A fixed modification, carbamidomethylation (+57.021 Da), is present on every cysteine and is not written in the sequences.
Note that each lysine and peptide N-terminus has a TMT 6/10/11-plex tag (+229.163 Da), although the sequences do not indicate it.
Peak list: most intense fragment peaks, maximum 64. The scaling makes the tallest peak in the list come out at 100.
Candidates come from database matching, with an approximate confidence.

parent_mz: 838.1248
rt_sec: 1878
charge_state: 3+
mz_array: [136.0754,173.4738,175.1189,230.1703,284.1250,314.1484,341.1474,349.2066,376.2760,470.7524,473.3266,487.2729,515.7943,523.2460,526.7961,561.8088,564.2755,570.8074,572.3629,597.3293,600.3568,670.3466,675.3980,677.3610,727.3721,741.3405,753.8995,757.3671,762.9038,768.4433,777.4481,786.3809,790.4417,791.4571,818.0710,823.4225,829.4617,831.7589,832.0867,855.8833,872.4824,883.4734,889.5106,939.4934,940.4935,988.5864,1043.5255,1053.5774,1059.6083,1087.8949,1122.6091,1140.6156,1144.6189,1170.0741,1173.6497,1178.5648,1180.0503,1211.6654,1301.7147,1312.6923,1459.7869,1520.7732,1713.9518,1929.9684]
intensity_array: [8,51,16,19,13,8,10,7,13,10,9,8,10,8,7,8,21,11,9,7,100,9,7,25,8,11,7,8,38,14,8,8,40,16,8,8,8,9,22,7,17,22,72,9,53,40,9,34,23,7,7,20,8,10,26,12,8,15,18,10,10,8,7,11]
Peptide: AEGLPADGLSAQNAVVILNSTSR
Posterior probability: 0.99
Elemental formula: C104[13C]4H183N30[15N]O37; Mass error: +1.2 ppm; Share of listed intensity explained: 60%; Bonds covered: 16 of 22; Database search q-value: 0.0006; Neutral mass: 2511.353 Da
Interpreted peaks: 175.1189 y1+ | 230.1703 intact tag | 284.1250 int(PAD) | 314.1484 int(AQN) | 341.1474 int(PADG) | 487.2729 b3+ | 564.2755 y5+ | 572.3629 a4+ | 600.3568 b4+ | 677.3610 y6+ | 768.4433 b6+ | 790.4417 y7+ | 872.4824 y8-NH3+ | 883.4734 b7+ | 889.5106 y8+ | 940.4935 b8+ | 988.5864 y9+ | 1053.5774 b9+ | 1059.6083 y10+ | 1122.6091 b10-H2O+ | 1140.6156 b10+ | 1173.6497 y11+ | 1211.6654 b11+ | 1301.7147 y12+ | 1459.7869 y14+

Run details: Origin (species): Chlamydomonas reinhardtii. The proteins had been digested by trypsin. Spectra from Orbitrap Fusion, fragmentation method HCD.